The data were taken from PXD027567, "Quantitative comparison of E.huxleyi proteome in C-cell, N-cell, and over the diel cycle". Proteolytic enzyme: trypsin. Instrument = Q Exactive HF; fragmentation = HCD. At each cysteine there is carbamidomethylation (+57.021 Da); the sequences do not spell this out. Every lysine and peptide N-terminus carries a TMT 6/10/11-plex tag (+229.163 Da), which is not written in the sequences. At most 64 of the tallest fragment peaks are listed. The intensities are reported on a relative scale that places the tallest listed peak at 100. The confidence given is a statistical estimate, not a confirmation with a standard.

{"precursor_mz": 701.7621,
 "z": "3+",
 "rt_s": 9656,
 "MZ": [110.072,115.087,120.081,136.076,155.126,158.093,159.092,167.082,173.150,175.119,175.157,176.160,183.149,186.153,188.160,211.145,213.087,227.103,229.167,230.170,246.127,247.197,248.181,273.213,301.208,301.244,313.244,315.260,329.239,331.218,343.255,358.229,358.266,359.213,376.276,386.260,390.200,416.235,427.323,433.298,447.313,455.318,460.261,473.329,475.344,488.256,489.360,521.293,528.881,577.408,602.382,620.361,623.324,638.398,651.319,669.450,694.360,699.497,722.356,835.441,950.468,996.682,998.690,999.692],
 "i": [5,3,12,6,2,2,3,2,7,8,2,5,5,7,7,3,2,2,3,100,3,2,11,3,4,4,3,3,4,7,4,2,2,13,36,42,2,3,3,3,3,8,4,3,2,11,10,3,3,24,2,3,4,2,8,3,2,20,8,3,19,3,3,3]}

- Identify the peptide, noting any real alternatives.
  EEYALDPKPLLK
Match confidence: secure

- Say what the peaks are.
  y1 +K at 376.28, y2 +L at 489.36, y4 +PL at 699.50, y5++ +K at 528.88, y6++ +P at 577.41, b1 +E at 359.21, b2 +E at 488.26, b3 +Y at 651.32, b4 +A at 722.36, b5 +L at 835.44, b6 +D at 950.47, y1-H2O at 358.27, a1 at 331.22, a2 at 460.26, a3 at 623.32, a4 at 694.36, imm Y at 136.08, whole tag at 230.17

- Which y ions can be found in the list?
  y1, y2, y4, y5 and y6.

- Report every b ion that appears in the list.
  b1, b2, b3, b4, b5 and b6.

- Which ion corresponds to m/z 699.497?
  m/z 699.497 is assigned as y4, that is, the last 4 residues (PLLK), charge 1+.

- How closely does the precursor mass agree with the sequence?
  The computed m/z is 701.7605; the error is therefore +2.3 ppm.